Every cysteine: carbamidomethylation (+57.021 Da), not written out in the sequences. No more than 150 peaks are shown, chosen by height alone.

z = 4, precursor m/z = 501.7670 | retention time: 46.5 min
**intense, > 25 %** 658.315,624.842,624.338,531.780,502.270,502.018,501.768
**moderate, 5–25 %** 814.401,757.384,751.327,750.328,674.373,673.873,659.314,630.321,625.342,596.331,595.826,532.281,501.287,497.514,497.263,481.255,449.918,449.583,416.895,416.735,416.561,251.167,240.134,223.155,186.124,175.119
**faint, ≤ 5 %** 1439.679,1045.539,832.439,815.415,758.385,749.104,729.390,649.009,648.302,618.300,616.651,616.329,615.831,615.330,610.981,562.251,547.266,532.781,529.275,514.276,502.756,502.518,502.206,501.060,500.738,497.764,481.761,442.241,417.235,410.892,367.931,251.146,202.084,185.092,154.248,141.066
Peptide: RPSTSEVGKTETTEIGRR, 0.99
Calculated monoisotopic mass: 2003.0396 Da; Precursor error: -0.3 ppm; Matched intensity: 87%; Bond coverage: 12 of 17; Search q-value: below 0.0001; Protein's organism: Nematostella vectensis; Measured neutral mass: 2003.039 Da; Stretches of unproven order: P2-S3, T12-E14, I15-R17
Marked peaks: y(1) (175.119) | internal PS (185.092) | internal GK (186.124) | y(4)²⁺ (251.167) | y(11)³⁺ (416.561) | y(7)²⁺ (416.735) | y(11)³⁺ 13C (416.895) | y(7)²⁺ 13C (417.235) | b(4) (442.241) | y(12)³⁺ (449.583) | y(12)³⁺ 13C (449.918) | y(8)²⁺ (481.255) | y(8)²⁺ 13C (481.761) | prec-H2O⁴⁺ (497.263) | prec-NH3⁴⁺ (497.514) | prec-NH3⁴⁺ 13C (497.764) | prec⁴⁺ (501.768) | prec⁴⁺ 13C (502.018) | prec⁴⁺ 13C2 (502.270) | prec⁴⁺ 13C3 (502.518) | b(5) (529.275) | y(9)²⁺ (531.780) | y(9)²⁺ 13C (532.281) | y(9)²⁺ 13C2 (532.781) | y(10)²⁺ (595.826) | y(10)²⁺ 13C (596.331) | y(11)-H2O²⁺ (615.330) | y(11)-H2O²⁺ 13C (615.831) | y(11)-H2O²⁺ 13C2 (616.329) | y(17)³⁺ (616.651) | y(11)²⁺ (624.338) | y(11)²⁺ 13C (624.842) | y(11)²⁺ 13C2 (625.342) | a(6) (630.321) | b(6) (658.315) | b(6) 13C (659.314) | y(12)²⁺ (673.873) | y(12)²⁺ 13C (674.373) | y(13)-H2O²⁺ (729.390) | b(7) (757.384) | b(7) 13C (758.385) | b(8) (814.401) | y(15)²⁺ (832.439)

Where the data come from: Sample from Nematostella vectensis. Protein cleavage by trypsin. MS2 spectra: HCD, acquired on Q Exactive.